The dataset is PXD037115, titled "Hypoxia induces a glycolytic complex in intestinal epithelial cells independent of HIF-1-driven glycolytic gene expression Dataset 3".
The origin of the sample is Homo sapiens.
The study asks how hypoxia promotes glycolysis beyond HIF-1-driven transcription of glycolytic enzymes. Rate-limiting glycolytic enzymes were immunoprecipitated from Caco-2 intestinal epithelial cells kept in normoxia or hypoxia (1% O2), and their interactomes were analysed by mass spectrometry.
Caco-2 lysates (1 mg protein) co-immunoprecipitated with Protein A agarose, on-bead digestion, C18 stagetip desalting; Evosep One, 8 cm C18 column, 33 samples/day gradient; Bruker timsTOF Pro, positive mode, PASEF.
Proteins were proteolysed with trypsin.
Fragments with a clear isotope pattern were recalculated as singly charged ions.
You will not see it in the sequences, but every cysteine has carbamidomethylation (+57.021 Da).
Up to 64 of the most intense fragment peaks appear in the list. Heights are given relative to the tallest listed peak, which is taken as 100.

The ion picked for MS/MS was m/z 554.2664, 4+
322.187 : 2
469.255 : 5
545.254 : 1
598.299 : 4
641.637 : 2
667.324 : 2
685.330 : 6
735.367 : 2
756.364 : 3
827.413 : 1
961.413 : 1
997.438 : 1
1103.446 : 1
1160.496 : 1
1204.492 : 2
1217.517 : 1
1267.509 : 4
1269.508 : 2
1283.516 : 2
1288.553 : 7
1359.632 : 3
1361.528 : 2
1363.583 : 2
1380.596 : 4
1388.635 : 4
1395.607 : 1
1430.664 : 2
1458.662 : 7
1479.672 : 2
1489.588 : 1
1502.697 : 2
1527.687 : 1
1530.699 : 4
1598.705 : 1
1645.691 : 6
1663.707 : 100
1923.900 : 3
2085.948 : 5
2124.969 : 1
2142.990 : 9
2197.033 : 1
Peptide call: AGYTDKVVIGMDVAASEFFR plus a potassium ion in place of a proton (+37.956 Da), site not determined
Probability correct: 0.90
Ions assigned: 322.187 = y_2, 469.255 = y_3, 598.299 = y_4, 641.637 = y_17^3, 667.324 = y_5-18, 685.330 = y_5, 735.367 = b_7, 756.364 = y_6, 827.413 = y_7, 1267.509 = y_11, 1288.553 = b_12, 1363.583 = y_12-17, 1380.596 = y_12, 1430.664 = a_14, 1458.662 = b_14, 1479.672 = y_13, 1598.705 = b_16-18, 2085.948 = y_18, 2124.969 = y_19-18, 2142.990 = y_19